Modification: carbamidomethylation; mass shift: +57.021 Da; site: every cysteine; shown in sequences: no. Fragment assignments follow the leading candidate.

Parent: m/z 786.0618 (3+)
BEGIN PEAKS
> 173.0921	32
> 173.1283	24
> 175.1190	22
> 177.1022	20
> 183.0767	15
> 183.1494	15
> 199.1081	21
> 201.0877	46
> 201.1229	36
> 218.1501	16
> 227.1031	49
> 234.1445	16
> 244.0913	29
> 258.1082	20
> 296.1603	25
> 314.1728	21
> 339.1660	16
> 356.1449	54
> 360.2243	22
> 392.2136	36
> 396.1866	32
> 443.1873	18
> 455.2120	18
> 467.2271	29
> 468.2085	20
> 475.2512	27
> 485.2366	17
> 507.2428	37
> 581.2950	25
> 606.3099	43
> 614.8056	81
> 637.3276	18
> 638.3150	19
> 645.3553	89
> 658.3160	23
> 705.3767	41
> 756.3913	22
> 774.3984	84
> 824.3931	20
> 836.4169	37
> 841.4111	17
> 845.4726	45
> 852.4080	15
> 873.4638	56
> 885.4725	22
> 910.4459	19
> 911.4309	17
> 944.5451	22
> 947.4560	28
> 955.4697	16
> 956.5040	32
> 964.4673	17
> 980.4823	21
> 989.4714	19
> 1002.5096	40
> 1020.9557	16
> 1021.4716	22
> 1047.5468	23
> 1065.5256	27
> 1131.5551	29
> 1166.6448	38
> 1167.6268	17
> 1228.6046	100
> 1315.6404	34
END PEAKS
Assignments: 218.1501 is y2 +AK, 360.2243 is y4 +AA, 475.2512 is y5 +D, 645.3553 is y7 +GL, 774.3984 is y8 +E, 873.4638 is y9 +V, 1002.5096 is y10 +E, 1131.5551 is y11 +E, 1228.6046 is y12 +P, 614.8056 is y12 2+, 1315.6404 is y13 +S, 658.3160 is y13 2+, 244.0913 is b2 +EN, 485.2366 is b5 +LGA, 841.4111 is b8 +LGW, 201.1229 is y2-NH3, 314.1728 is y7-H2O 2+, 756.3913 is y8-H2O, 339.1660 is b3-H2O, 396.1866 is b4-H2O, 467.2271 is b5-H2O, 468.2085 is b5-NH3, 581.2950 is b6-NH3, 637.3276 is b7-H2O, 638.3150 is b7-NH3, 824.3931 is b8-NH3, 910.4459 is b9-H2O, 911.4309 is b9-NH3, 199.1081 is internal-PE-CO, 227.1031 is internal-PE, 258.1082 is internal-DAA, 356.1449 is internal-PEE, 455.2120 is internal-PEEV
Match: ENLGALGWSLSPEEVEGLDAAAK
Chance of being right: 99%
Chemical formula: C103H162N26O37 | Calculated mass: 2355.1594 Da | Mass error: +1.8 ppm | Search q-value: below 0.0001 | From protein: NADP-dependent oxidoreductase domain-containing protein (Esi_0314_0014, D8LL18) | Location: 317-339 | Species: Ectocarpus siliculosus | Precursor neutral mass: 2355.164 Da | Residues the ladder does not order: E1-N2, L3-A5, L6-W8, S9-L10, G17-L18, A22-K23
Likely also present: EALM(ox)TTVHAM(ox)TATQMVVDGTSK/3 at m/z 785.37, with 201.0877 is b2, 234.1445 is y2, 392.2136 is y4, 507.2428 is y5, 606.3099 is y6, 705.3767 is y7, 836.4169 is y8, 1065.5256 is y10

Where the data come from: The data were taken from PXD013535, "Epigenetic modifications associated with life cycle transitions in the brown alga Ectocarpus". The sample was sourced from Ectocarpus siliculosus. Experimental condition: strain: Ec32; material: histones from isolated nuclei; extract: acid-extracted histones, SDS-PAGE gel band, protease digest. Protein digestion was performed with trypsin. The instrument in this experiment was Q Exactive HF-X; ions were fragmented by HCD.